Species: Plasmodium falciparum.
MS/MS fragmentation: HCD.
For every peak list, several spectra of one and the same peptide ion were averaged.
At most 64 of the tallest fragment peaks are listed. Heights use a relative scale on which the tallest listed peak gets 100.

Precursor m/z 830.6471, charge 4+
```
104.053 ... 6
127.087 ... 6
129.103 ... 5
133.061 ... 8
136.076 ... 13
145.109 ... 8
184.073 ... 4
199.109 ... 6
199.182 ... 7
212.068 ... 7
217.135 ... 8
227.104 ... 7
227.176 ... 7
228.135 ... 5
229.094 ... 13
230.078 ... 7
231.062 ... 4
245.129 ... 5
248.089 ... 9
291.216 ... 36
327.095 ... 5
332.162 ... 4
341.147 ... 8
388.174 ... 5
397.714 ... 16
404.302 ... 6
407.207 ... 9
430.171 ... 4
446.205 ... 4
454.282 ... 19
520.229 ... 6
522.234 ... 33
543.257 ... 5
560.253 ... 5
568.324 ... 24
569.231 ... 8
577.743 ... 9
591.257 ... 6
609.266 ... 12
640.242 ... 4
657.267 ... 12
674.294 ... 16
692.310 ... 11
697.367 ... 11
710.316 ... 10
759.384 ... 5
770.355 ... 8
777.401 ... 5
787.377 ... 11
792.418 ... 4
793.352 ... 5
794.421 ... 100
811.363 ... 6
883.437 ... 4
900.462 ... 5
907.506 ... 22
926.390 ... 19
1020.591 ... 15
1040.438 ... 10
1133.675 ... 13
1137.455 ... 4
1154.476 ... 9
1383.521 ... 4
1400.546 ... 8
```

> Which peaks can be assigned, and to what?
291.22: y1; 454.28: y2; 568.32: y3; 697.37: y4; 794.42: y5; 397.71: y5 2+; 907.51: y6; 1020.59: y7; 1133.68: y8; 407.21: b2; 522.23: b3; 609.27: b4; 710.32: b5; 811.36: b6; 926.39: b7; 1040.44: b8; 1154.48: b9; 1400.55: b11; 777.40: y5-NH3; 591.26: b4-H2O; 692.31: b5-H2O; 793.35: b6-H2O; 1137.46: b9-NH3; 1383.52: b11-NH3; 199.11: internal PE-CO; 199.18: internal II-CO; 217.14: internal PF-CO; 227.10: internal PE; 227.18: internal II; 228.14: internal NI; 229.09: internal NN; 230.08: internal DN; 231.06: internal DD; 245.13: internal PF; 332.16: internal PFS; 341.15: internal PEN; 430.17: internal SNNN; 446.21: internal PFSN; 560.25: internal PFSNN; 674.29: internal PFSNNN; 104.05: imm. M; 136.08: imm. Y; 145.11: intact tag

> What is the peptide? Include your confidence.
{"(+144.10)-FDDSTTDNNMDPFSNNNIIILPENYK(+144.10)": 0.99}

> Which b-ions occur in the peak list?
b2, b3, b4, b5, b6, b7, b8, b9 and b11.

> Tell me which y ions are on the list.
y1, y2, y3, y4, y5, y6, y7 and y8.

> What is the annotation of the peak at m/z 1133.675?
m/z 1133.675 is identified as y8, representing the last 8 residues (IILPENYK), charge 1+.